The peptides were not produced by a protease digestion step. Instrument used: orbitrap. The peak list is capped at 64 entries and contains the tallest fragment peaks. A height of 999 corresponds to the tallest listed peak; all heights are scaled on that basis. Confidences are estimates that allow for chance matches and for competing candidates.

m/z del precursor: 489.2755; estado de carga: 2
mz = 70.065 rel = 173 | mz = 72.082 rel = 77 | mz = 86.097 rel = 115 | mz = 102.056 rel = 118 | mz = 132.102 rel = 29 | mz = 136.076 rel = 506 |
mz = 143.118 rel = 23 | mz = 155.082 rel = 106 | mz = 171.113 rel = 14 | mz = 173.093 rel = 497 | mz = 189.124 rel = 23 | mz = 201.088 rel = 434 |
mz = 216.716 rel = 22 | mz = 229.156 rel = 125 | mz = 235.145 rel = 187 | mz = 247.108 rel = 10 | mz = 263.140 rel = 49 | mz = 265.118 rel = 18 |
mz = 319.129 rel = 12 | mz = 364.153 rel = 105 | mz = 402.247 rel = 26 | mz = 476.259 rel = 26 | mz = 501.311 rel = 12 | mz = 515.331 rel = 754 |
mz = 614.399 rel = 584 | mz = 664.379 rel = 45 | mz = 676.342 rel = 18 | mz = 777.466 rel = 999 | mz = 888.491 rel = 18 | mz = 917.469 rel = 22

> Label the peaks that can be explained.
y1 +I = 132.102 | y2 +G = 189.124 | y5 +GRL = 515.331 | y6 +V = 614.399 | y7 +Y = 777.466 | b2 +AE = 201.088 | b3 +Y = 364.153 | b6 +VGR = 676.342 | y2-H2O = 171.113 | y8-H2O = 888.491 | a2 = 173.093 | YV-CO internal = 235.145 | YV internal = 263.140 | imm(V) = 72.082 | imm(L/I) = 86.097 | imm(E) = 102.056 | imm(Y) = 136.076

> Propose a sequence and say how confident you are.
AEYVGRLGI
Probability correct: 99%
Other contenders: none

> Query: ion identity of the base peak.
The m/z 777.466 peak is y7, meaning the last 7 residues (YVGRLGI), charge 1+.